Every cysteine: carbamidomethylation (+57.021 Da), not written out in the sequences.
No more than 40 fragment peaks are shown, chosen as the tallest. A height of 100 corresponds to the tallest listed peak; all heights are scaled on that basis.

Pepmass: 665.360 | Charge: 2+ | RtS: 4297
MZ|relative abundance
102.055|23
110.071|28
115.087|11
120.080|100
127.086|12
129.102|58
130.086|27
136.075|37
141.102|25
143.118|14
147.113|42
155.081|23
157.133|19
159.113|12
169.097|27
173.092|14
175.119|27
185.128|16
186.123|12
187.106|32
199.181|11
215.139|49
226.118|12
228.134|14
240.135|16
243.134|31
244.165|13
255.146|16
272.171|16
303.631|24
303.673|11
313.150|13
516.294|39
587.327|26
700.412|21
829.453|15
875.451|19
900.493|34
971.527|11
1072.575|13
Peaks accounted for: 120.080 is imm F | 215.139 is internal-EL-CO | 516.294 is y4 | 900.493 is y8 | 187.106 is b2 | 243.134 is internal-EL | 175.119 is y1 | 169.097 is b2-H2O | 587.327 is y5 | 155.081 is internal-AT-H2O | 102.055 is imm E | 700.412 is y6 | 157.133 is internal-LA-CO | 272.171 is y2 | 185.128 is internal-LA | 240.135 is b3-H2O | 255.146 is y2-NH3 | 829.453 is y7 | 173.092 is internal-AT | 1072.575 is y10 | 159.113 is a2 | 971.527 is y9
Sequence: VSATAAELAPFPR, probability 99%
Mods: none | Elemental formula: C60H96N16O18 | Calculated monoisotopic mass: 1328.7089 Da | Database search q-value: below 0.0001 | Taxon: Homo sapiens | Order taken from the database: V1-S2, P10-F11

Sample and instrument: Species listed for the study: Caenorhabditis elegans and Homo sapiens. The digestion used trypsin. Fragmentation by HCD; spectra measured on Q Exactive HF.